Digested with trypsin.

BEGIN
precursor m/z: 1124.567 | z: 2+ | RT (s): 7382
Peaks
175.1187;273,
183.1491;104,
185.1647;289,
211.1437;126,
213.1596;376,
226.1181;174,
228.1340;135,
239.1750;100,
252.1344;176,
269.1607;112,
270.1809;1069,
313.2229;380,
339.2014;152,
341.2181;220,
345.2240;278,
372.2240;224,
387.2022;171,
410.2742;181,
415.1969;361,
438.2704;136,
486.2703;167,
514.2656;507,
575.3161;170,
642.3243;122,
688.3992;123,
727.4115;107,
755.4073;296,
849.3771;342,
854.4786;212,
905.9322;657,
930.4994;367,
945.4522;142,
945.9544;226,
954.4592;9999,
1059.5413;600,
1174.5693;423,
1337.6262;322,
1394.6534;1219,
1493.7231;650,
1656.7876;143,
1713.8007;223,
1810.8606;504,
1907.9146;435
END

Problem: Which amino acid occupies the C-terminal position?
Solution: The residue is arginine (R).

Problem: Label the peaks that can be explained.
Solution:
  175.12 y1
  185.16 a2
  213.16 b2
  226.12 GAP internal
  228.13 VGA internal
  252.13 PPG internal
  270.18 b3
  313.22 a4
  341.22 b4
  345.22 y3
  410.27 a5
  415.20 PPGY internal
  438.27 b5
  514.27 PPGYV internal
  575.32 y5
  688.40 y6
  727.41 a8
  755.41 b8
  854.48 b9
  905.93 y17++
  930.50 y9
  945.45 y18-H2O++
  945.95 y18-NH3++
  954.46 y18++
  1059.54 y10
  1174.57 y11
  1337.63 y12
  1394.65 y13
  1493.72 y14
  1656.79 y15
  1713.80 y16
  1810.86 y17
  1907.91 y18

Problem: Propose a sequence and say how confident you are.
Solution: LVGAPPGYVGYDEGGQLTEAVR
Confidence: firm
Not ruled out: nothing close

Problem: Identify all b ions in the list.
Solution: b2, b3, b4, b5, b8 and b9.

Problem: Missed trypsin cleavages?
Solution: No site was missed.